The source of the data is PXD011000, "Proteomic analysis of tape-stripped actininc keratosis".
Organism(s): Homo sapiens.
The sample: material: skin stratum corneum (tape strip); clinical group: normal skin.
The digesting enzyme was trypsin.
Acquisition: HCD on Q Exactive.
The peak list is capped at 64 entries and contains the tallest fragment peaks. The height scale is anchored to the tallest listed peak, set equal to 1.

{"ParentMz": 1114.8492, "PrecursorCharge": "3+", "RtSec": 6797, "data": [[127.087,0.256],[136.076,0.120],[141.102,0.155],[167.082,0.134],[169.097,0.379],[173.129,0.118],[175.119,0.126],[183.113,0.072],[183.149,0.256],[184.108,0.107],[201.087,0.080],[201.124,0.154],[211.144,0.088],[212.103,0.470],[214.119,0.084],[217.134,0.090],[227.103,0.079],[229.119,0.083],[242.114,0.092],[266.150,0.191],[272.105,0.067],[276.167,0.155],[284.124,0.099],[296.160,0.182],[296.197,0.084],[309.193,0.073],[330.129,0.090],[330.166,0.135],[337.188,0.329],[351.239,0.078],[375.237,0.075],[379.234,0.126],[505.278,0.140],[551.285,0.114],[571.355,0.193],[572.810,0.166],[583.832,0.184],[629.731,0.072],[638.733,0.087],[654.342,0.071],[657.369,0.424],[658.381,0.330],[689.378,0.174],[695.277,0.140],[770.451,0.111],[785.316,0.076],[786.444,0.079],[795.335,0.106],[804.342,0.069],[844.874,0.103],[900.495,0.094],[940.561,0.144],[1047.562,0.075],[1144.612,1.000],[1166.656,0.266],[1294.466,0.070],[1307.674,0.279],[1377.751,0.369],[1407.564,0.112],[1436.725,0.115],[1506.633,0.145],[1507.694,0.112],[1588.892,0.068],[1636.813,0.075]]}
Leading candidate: C(+39.99)KPEDTAC(+57.02)M(+15.99)TTLVTVEAEYPFNQSPVVTR
Conf.: fair
Observed mass: 3341.526 Da
Peak labels: 1144.612 (y10) | 658.381 (y6) | 1307.674 (y11) | 571.355 (y5) | 572.810 (y10++) | 276.167 (y2) | 1506.633 (b13) | 695.277 (b12-H2O++) | 330.166 (int. TVE) | 175.119 (y1) | 136.076 (immonium Y) | 1436.725 (y12) | 1407.564 (b12) | 795.335 (b14-H2O++) | 844.874 (b15-H2O++) | 900.495 (y8) | 330.129 (int. EAE) | 638.733 (b11-H2O++) | 296.197 (int. PVV) | 786.444 (y7) | 785.316 (b7) | 1636.813 (y14) | 375.237 (y3) | 1047.562 (y9) | 654.342 (y11++) | 1294.466 (b11) | 804.342 (b14++) | 272.105 (b2)